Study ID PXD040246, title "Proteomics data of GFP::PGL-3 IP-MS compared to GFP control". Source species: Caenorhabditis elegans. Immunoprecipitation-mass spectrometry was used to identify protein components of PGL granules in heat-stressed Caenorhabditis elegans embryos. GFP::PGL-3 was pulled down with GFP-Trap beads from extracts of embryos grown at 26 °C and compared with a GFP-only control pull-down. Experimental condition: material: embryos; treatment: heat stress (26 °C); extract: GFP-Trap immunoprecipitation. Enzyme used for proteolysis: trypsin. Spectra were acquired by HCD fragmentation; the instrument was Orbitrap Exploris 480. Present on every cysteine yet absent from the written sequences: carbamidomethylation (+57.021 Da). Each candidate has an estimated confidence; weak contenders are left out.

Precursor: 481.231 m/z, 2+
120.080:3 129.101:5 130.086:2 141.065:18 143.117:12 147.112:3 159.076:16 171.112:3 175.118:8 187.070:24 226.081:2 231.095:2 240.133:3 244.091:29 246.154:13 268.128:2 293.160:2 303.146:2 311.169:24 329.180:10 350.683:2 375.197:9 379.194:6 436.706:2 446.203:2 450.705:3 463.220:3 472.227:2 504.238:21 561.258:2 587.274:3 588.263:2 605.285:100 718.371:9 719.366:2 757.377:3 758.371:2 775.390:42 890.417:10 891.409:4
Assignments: 143.117 (internal GL-CO), 159.076 (a2), 171.112 (internal GL), 175.118 (y1), 187.070 (b2), 226.081 (b3-H2O), 231.095 (internal TE), 244.091 (b3), 246.154 (y2), 303.146 (y5²⁺), 350.683 (y6-H2O²⁺), 375.197 (y3), 379.194 (y7-H2O²⁺), 436.706 (y8-H2O²⁺), 472.227 (parent-H2O²⁺), 504.238 (y4), 588.263 (y5-NH3), 605.285 (y5), 718.371 (y6), 757.377 (y7-H2O), 775.390 (y7), 890.417 (y8)
Peptide: ADGLTEEAR
Match confidence: 99%
Next best: n/a
Formula: C38H64N12O17
Calculated mass: 960.4512 Da
Intensity explained: 77%
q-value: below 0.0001
Protein match: Ras-related GTP-binding protein C (ragc-1, G5EGB3)
Location: 144-152
Precursor neutral mass: 960.447 Da